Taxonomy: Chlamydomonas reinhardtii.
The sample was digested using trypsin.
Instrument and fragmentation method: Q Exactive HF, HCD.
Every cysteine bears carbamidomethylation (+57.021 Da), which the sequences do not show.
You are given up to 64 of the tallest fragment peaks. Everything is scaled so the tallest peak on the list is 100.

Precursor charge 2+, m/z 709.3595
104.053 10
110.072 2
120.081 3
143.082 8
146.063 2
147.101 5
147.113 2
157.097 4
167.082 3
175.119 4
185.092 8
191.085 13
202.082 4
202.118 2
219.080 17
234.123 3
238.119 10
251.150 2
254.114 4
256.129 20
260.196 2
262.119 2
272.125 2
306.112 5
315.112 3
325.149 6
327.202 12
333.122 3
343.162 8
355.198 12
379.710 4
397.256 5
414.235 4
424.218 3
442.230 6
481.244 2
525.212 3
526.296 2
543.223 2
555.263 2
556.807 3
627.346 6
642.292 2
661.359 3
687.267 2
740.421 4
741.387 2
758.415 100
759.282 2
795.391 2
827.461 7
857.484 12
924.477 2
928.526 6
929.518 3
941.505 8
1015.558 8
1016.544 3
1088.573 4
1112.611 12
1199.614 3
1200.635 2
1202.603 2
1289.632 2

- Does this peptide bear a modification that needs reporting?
  No, nothing to report.

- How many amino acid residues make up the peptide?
  15 residues.

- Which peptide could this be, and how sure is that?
  SMSPSAVPSAASLGR
Match confidence: very strong, 99%

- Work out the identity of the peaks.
  104.053 immonium M, 143.082 int. AA, 157.097 int. SP-CO, 167.082 int. SP-H2O, 175.119 y1, 185.092 int. SP, 191.085 a2, 219.080 b2, 238.119 int. PSA-H2O, 254.114 int. SPS-H2O, 256.129 int. PSA, 272.125 int. SPS, 306.112 b3, 343.162 int. SPSA, 355.198 int. PSAV, 379.710 y8^2, 543.223 b6-H2O, 556.807 y12^2, 642.292 b7-H2O, 661.359 y7, 741.387 y8-NH3, 758.415 y8, 857.484 y9, 928.526 y10, 1015.558 y11, 1112.611 y12

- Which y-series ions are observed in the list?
  y1, y7, y8, y9, y10, y11 and y12.

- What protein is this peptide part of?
  Flagellar associated protein (CHLRE_12g536600v5, A0A2K3D574), residues 1434 to 1448.

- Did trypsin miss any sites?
  Count: 0.